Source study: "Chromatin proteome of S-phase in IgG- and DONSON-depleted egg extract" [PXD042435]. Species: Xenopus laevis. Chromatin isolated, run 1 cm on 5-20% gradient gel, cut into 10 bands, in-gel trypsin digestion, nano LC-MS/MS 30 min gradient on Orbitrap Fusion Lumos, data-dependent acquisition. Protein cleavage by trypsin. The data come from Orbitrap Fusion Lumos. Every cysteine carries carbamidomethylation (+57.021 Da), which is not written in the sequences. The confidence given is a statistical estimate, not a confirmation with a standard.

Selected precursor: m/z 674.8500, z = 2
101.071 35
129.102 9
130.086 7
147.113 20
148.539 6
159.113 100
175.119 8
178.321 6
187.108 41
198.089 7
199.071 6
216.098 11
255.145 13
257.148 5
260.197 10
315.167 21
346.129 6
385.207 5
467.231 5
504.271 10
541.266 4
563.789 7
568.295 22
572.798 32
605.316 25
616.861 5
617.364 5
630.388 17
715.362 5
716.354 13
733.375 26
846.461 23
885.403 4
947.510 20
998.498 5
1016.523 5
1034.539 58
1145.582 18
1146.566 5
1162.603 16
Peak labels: 147.113: y(1); 260.197: y(2); 504.271: y(4); 605.316: y(5); 733.375: y(6); 846.461: y(7); 947.510: y(8); 1034.539: y(9); 1162.603: y(10); 187.108: b(2); 315.167: b(3); 129.102: y(1)-H2O; 130.086: y(1)-NH3; 715.362: y(6)-H2O; 716.354: y(6)-NH3; 1016.523: y(9)-H2O; 1145.582: y(10)-NH3; 572.798: y(10)-H2O²⁺; 159.113: a(2); 198.089: int(QS-H2O); 216.098: int(QS); 101.071: immonium Q
Proposed sequence: SVQSTLQTDEIK
Reliability: 99%
Formula: C56H97N15O23
Cleavages seen: 9 of 11
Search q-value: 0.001
Protein: Erlin-2-A (erlin2-a, Q5XH03)
Protein positions: 61-72
Species: Xenopus laevis
Neutral mass: 1347.685 Da
Stretches of unproven order: S1-V2, D9-E10